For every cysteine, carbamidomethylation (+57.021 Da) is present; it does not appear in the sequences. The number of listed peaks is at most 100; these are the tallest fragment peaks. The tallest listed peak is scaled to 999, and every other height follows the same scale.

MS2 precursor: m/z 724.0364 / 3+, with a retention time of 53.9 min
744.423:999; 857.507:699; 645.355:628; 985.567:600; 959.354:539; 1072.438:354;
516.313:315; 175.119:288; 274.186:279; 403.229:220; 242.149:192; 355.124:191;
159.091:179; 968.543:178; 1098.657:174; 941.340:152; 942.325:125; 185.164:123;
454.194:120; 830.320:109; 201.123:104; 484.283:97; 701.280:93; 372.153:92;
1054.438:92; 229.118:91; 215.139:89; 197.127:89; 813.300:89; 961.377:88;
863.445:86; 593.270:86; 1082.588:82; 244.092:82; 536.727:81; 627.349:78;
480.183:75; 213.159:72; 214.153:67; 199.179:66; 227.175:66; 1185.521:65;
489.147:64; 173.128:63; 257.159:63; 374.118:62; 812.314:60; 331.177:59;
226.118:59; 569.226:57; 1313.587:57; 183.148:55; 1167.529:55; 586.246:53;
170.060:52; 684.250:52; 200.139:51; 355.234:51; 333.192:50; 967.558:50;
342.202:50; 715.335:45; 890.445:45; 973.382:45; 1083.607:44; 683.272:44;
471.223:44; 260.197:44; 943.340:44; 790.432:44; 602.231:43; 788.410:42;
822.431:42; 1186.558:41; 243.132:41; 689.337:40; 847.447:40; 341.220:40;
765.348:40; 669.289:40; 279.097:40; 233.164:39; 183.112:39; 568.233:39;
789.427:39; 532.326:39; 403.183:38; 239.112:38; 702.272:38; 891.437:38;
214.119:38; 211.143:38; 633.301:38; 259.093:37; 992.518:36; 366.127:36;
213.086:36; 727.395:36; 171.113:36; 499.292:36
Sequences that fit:
- QDQVDDEELLQLVELEVR (confidence 99%)
PTMs: none; Elemental formula: C92H152N24O36; Theoretical neutral mass: 2169.0801 Da; Precursor mass error: +3.3 ppm; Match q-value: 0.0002
Ion assignments:
ion	m/z
y1	175.119
int(LV-28)	185.164
int(LL-28)	199.179
int(VE-28)	201.123
int(LV)	213.159
int(LQ-28)	214.153
int(EL-28)	215.139
int(LL)	227.175
int(VE)	229.118
int(LQ)	242.149
int(EL)	243.132
b2	244.092
y2-17	257.159
int(EE)	259.093
y2	274.186
int(QLV)	341.220
int(LVE)	342.202
b3-17	355.124
int(LLQ)	355.234
b3	372.153
int(DEE)	374.118
y3	403.229
b4-17	454.194
b4	471.223
y8-18^2	484.283
int(DDEE)	489.147
y4-17	499.292
y4	516.313
b5-18	568.233
b5-17	569.226
b5	586.246
y5-18	627.349
y5	645.355
b6-18	683.272
b6-17	684.250
b6	701.280
y6-17	727.395
y6	744.423
b7-18	812.314
b7-17	813.300
b7	830.320
y7	857.507
b8-18	941.340
b8-17	942.325
b8	959.354
y8-18	967.558
y8-17	968.543
y8	985.567
b9-18	1054.438
b9	1072.438
y9	1098.657
b10-18	1167.529
b10	1185.521
b11	1313.587

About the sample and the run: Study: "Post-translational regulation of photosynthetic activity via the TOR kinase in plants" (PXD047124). This one is from Nicotiana benthamiana. Recorded for this sample: material: leaf; treatment: biotin labelling; time: 30 min; extract: streptavidin enrichment of biotinylated proteins. Enzyme: trypsin. Peptides were fragmented with HCD and the spectra were recorded on Q Exactive.